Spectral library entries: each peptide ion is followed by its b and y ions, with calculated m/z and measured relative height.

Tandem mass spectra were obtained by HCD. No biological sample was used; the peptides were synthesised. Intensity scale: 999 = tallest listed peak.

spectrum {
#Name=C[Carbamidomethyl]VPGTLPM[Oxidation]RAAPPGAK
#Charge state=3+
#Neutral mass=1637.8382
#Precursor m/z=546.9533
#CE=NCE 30
147.113 Th, 62 = y(1)
218.150 Th, 12 = y(2)
260.106 Th, 200 = b(2)
372.224 Th, 34 = y(4)
469.277 Th, 130 = y(5)
506.274 Th, 43 = y(10) 2+
562.816 Th, 9 = y(11) 2+
613.340 Th, 24 = y(12) 2+
641.850 Th, 94 = y(13) 2+
690.377 Th, 999 = y(14) 2+
1011.540 Th, 45 = y(10)
}

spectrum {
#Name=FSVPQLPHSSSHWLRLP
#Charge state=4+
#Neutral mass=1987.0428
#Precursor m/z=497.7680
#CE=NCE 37
116.071 Th, 94 = y(1)
385.256 Th, 130 = y(3)
411.243 Th, 142 = y(6) 2+
498.340 Th, 340 = y(4)
541.791 Th, 129 = y(9) 2+
552.299 Th, 147 = y(14) 3+
610.320 Th, 445 = y(10) 2+
658.847 Th, 999 = y(11) 2+
684.419 Th, 422 = y(5)
715.389 Th, 176 = y(12) 2+
821.478 Th, 104 = y(6)
827.944 Th, 157 = y(14) 2+
995.542 Th, 113 = y(8)
1082.574 Th, 542 = y(9)
1316.686 Th, 232 = y(11)
}

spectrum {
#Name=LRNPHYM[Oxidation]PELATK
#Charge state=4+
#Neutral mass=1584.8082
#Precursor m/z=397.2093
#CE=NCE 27
147.113 Th, 112 = y(1)
160.102 Th, 3 = y(3) 2+
216.644 Th, 4 = y(4) 2+
248.160 Th, 149 = y(2)
261.142 Th, 5 = b(6) 3+
270.192 Th, 3 = b(2)
309.677 Th, 110 = b(5) 2+
310.153 Th, 67 = b(7) 3+
319.198 Th, 229 = y(3)
329.692 Th, 13 = y(6) 2+
384.235 Th, 25 = b(3)
391.209 Th, 315 = b(6) 2+
432.282 Th, 258 = y(4)
464.727 Th, 999 = b(7) 2+
513.253 Th, 22 = b(8) 2+
561.324 Th, 16 = y(5)
577.774 Th, 138 = b(9) 2+
618.347 Th, 86 = b(5)
634.316 Th, 12 = b(10) 2+
658.377 Th, 14 = y(6)
781.410 Th, 27 = b(6)
928.446 Th, 19 = b(7)
}

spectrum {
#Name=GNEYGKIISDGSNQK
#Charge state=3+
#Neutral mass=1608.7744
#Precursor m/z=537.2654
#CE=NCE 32
147.113 Th, 44 = y(1)
172.072 Th, 370 = b(2)
275.171 Th, 50 = y(2)
301.114 Th, 144 = b(3)
324.651 Th, 11 = y(6) 2+
389.214 Th, 67 = y(3)
464.178 Th, 19 = b(4)
476.246 Th, 81 = y(4)
521.199 Th, 35 = b(5)
533.268 Th, 432 = y(5)
545.299 Th, 82 = y(10) 2+
573.809 Th, 258 = y(11) 2+
648.295 Th, 349 = y(6)
649.294 Th, 106 = b(6)
655.341 Th, 229 = y(12) 2+
719.862 Th, 133 = y(13) 2+
735.327 Th, 999 = y(7)
762.378 Th, 297 = b(7)
848.411 Th, 416 = y(8)
875.462 Th, 14 = b(8)
961.495 Th, 260 = y(9)
962.494 Th, 63 = b(9)
1146.611 Th, 17 = y(11)
}

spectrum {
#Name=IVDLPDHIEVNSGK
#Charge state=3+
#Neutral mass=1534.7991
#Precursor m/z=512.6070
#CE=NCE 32
147.113 Th, 78 = y(1)
204.134 Th, 115 = y(2)
213.160 Th, 154 = b(2)
291.166 Th, 92 = y(3)
328.187 Th, 108 = b(3)
405.209 Th, 90 = y(4)
442.235 Th, 264 = y(8) 2+
499.749 Th, 76 = y(9) 2+
504.278 Th, 81 = y(5)
548.275 Th, 999 = y(10) 2+
604.817 Th, 286 = y(11) 2+
633.320 Th, 211 = y(6)
662.331 Th, 371 = y(12) 2+
711.865 Th, 658 = y(13) 2+
746.404 Th, 179 = y(7)
790.409 Th, 8 = b(7)
883.463 Th, 100 = y(8)
998.490 Th, 75 = y(9)
1095.543 Th, 183 = y(10)
}

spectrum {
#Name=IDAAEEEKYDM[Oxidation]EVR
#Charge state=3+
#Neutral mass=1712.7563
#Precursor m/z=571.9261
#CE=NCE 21
175.119 Th, 6 = y(1)
229.118 Th, 367 = b(2)
274.187 Th, 23 = y(2)
275.636 Th, 2 = y(4) 2+
300.155 Th, 107 = b(3)
333.150 Th, 4 = y(5) 2+
371.193 Th, 40 = b(4)
403.230 Th, 5 = y(3)
414.681 Th, 8 = y(6) 2+
443.711 Th, 2 = b(8) 2+
478.729 Th, 14 = y(7) 2+
500.235 Th, 17 = b(5)
525.243 Th, 2 = b(9) 2+
543.250 Th, 48 = y(8) 2+
550.265 Th, 14 = y(4)
582.756 Th, 11 = b(10) 2+
607.772 Th, 116 = y(9) 2+
629.278 Th, 6 = b(6)
656.274 Th, 4 = b(11) 2+
665.292 Th, 13 = y(5)
672.293 Th, 307 = y(10) 2+
707.811 Th, 283 = y(11) 2+
720.795 Th, 9 = b(12) 2+
743.330 Th, 999 = y(12) 2+
758.320 Th, 5 = b(7)
770.330 Th, 1 = b(13) 2+
800.843 Th, 689 = y(13) 2+
828.356 Th, 13 = y(6)
886.415 Th, 2 = b(8)
956.451 Th, 2 = y(7)
1049.479 Th, 2 = b(9)
1085.493 Th, 2 = y(8)
1311.541 Th, 1 = b(11)
}